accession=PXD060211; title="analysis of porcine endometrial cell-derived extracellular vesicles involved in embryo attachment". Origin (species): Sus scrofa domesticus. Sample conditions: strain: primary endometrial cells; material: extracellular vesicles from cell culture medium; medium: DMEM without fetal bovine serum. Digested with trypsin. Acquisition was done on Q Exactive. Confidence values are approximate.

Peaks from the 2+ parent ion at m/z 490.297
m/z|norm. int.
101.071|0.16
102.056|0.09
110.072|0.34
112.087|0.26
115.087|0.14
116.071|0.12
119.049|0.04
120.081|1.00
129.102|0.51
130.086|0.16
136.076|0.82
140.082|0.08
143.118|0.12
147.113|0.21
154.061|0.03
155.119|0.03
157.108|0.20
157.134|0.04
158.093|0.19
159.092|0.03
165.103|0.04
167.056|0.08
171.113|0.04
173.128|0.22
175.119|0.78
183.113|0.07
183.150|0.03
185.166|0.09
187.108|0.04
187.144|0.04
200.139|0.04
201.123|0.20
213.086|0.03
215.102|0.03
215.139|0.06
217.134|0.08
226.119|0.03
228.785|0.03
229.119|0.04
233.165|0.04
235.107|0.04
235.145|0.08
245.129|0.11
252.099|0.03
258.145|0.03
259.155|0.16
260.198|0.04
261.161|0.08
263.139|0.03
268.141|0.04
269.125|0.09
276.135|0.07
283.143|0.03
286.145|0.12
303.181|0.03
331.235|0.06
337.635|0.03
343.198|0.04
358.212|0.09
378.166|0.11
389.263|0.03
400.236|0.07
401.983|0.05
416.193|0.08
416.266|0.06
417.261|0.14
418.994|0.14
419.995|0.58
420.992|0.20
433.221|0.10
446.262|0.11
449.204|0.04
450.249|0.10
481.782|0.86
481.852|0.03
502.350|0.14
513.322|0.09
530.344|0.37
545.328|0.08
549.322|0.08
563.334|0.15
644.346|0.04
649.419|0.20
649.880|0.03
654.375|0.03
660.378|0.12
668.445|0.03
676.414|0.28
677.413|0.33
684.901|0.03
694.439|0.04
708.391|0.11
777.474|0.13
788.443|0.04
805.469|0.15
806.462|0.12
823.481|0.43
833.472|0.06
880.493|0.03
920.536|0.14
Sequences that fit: {"RFLLFQR": "firm"}
Modifications: none; Calculated monoisotopic mass: 978.5763 Da; Share of listed intensity explained: 46%; Measured neutral mass: 978.579 Da; Residues the ladder does not order: none
Fragment matches: 175.12 = y1, 303.18 = y2, 450.25 = y3, 563.33 = y4, 676.41 = y5, 823.48 = y6, 417.26 = b3, 530.34 = b4, 677.41 = b5, 805.47 = b6, 157.11 = y1-H2O, 158.09 = y1-NH3, 433.22 = y3-NH3, 806.46 = y6-NH3, 400.24 = b3-NH3, 513.32 = b4-NH3, 788.44 = b6-NH3, 389.26 = a3, 502.35 = a4, 649.42 = a5, 777.47 = a6, 481.78 = parent-NH3++, 101.07 = Q immonium, 112.09 = R-NH3 immonium, 120.08 = F immonium